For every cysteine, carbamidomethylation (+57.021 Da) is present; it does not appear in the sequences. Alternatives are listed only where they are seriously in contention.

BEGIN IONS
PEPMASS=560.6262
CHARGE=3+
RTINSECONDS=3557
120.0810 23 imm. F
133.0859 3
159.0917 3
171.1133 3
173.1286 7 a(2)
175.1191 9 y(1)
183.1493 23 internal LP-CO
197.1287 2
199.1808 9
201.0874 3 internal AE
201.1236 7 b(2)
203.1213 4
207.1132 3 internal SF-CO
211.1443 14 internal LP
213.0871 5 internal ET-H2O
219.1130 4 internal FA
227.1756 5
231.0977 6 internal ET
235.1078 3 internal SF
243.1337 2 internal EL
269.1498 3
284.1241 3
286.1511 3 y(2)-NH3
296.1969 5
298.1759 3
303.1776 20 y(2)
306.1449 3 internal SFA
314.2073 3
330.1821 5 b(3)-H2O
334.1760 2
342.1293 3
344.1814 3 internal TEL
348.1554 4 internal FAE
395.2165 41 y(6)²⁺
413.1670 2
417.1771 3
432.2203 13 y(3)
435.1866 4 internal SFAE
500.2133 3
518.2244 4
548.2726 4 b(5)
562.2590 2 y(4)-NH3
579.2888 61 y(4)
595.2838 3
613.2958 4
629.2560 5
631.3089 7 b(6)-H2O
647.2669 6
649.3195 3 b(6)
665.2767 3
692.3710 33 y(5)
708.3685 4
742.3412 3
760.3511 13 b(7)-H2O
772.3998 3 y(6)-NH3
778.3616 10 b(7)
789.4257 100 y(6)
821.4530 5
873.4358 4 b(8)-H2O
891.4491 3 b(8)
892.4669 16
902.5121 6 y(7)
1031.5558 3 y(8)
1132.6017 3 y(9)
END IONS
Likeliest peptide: LSFAETELPLFEQR
How sure: near certain, 99%
Chemical formula: C77H118N18O24 | Precursor mass error: +0.1 ppm | Intensity explained: 80% | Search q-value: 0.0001 | Measured neutral mass: 1678.857 Da | Order not fixed by the main ion series: L1-S2, F3-E5

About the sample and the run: Biological source: Synechocystis sp. PCC 6803 substr. GT-I. Sample conditions: strain: PCC 6803 substrain GT-I; material: cells; medium: BG-11; setting: turbidostat photobioreactor, artificial day-night light regime, 7% CO2. Peptides were produced with trypsin as the protease. How were the spectra acquired? On Q Exactive HF, using HCD.